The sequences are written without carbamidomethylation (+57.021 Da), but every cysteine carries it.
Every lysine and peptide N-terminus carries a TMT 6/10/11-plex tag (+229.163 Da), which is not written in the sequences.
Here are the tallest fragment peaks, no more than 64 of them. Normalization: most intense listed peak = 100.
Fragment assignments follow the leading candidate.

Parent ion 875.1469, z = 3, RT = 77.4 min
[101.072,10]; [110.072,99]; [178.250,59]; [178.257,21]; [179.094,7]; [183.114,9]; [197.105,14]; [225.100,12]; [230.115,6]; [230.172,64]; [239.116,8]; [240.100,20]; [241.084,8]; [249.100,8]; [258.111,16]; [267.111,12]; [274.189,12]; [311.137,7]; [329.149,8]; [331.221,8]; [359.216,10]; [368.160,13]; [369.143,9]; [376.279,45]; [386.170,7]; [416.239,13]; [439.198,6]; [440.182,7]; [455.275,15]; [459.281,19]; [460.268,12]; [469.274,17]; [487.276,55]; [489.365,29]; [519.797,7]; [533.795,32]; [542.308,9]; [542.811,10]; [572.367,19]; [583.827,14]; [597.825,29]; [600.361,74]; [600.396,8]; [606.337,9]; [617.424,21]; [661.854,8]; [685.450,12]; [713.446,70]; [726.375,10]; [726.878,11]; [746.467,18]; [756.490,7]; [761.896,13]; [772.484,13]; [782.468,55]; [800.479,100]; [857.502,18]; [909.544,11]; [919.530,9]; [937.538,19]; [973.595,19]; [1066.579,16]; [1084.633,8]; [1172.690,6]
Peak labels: 800.48 (b6); 110.07 (imm(H)); 600.36 (b4); 713.45 (b5); 230.17 (cleaved tag); 782.47 (b6-H2O); 487.28 (b3); 376.28 (y1); 533.80 (b8²⁺); 597.83 (b9²⁺); 489.37 (y2); 617.42 (y3); 240.10 (EQ-H2O internal); 459.28 (a3); 937.54 (b7); 572.37 (a4); 973.60 (y6); 746.47 (y4); 857.50 (y5-NH3); 469.27 (b7²⁺); 258.11 (EQ internal); 1066.58 (b8); 197.11 (SH-CO internal); 761.90 (b12²⁺); 416.24 (b2); 368.16 (EQQ-H2O internal); 772.48 (a6); 225.10 (SH internal); 267.11 (HE internal); 460.27 (b7-H2O²⁺); 685.45 (a5); 909.54 (a7); 726.88 (b11²⁺ 13C); 726.38 (b11²⁺); 359.22 (b1); 101.07 (imm(Q)); 919.53 (b7-H2O); 329.15 (QEA internal); 239.12 (HE-CO internal); 661.85 (b10²⁺); 331.22 (a1); 600.40 (y3-NH3); 249.10 (HE-H2O internal); 1084.63 (y7-NH3); 386.17 (EQQ internal); 311.14 (QEA-H2O internal); 1172.69 (y8); 230.12 (EQ-CO internal)
Peptide: EGALLSHEQQEAQVQEQLK, 99%
Modifications: only the fixed ones | Molecular formula: C107[13C]8H189N29[15N]2O38 | Theoretical neutral mass: 2622.4019 Da | Backbone bonds with an ion: 17 of 18 | Precursor neutral mass: 2622.419 Da | Residues whose order the peaks leave open: V14-Q15

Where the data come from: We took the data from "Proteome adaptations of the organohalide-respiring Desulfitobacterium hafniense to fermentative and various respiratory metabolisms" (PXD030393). The sample material stems from Desulfitobacterium hafniense DCB-2. Experimental condition: strain: DCB-2; material: cells; extract: OFF-Gel peptide fraction; fraction: 02. Proteins were digested with trypsin. The instrument was Orbitrap Fusion Lumos, and the fragmentation method was HCD.